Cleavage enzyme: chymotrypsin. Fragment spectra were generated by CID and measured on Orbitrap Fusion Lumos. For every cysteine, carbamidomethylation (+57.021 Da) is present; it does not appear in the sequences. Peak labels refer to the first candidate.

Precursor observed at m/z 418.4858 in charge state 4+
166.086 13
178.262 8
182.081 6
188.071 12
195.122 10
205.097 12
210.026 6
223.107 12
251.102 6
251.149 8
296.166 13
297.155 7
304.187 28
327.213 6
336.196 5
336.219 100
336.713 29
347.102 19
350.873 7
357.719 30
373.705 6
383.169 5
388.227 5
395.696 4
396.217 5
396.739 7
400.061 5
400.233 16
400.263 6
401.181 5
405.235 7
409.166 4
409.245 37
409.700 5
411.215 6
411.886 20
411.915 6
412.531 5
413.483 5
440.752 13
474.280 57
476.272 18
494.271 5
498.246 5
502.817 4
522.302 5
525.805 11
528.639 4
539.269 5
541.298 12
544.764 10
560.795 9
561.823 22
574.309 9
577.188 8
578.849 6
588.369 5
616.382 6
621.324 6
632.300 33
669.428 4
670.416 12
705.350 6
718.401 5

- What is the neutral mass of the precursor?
  1669.914 Da, where the mass equals 4 times (m/z − 1.00728).

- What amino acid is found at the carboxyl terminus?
  Tyrosine (Y)

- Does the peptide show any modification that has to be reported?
  None.

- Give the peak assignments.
  182.08 y1, 405.24 y7²⁺, 440.75 y8²⁺, 476.27 y9²⁺, 525.81 y10²⁺, 350.87 y10³⁺, 474.28 y14³⁺, 528.64 y15³⁺, 251.10 b2, 621.32 b6, 223.11 a2

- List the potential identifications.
  SYASLVVAAGTKGKRY
Confidence: high
Next best: none in contention

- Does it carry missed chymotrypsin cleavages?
  2: after Y2 and L5.